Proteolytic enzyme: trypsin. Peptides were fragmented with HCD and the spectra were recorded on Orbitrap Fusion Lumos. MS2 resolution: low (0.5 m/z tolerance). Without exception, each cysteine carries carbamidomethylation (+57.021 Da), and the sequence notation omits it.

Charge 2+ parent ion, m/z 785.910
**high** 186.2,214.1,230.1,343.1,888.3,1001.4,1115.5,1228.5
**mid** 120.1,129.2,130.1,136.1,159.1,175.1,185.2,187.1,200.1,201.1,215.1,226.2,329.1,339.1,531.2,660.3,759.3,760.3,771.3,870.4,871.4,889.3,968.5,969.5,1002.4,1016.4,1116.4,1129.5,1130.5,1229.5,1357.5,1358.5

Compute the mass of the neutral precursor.
From (m/z − 1.00728) × 2 we get 1569.805 Da.

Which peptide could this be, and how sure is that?
NVELNLEVENLER (confidence 0.99)

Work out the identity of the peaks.
y1 at 175.1; a2 at 186.2; b2 at 214.1; b3 at 343.1; y4 at 531.2; y5 at 660.3; y6 at 759.3; y6 M+1 at 760.3; y7 at 888.3; y7 M+1 at 889.3; y8 at 1001.4; y8 M+1 at 1002.4; y9 at 1115.5; y9 M+1 at 1116.4; y10 at 1228.5; y10 M+1 at 1229.5; y11 at 1357.5; y11 M+1 at 1358.5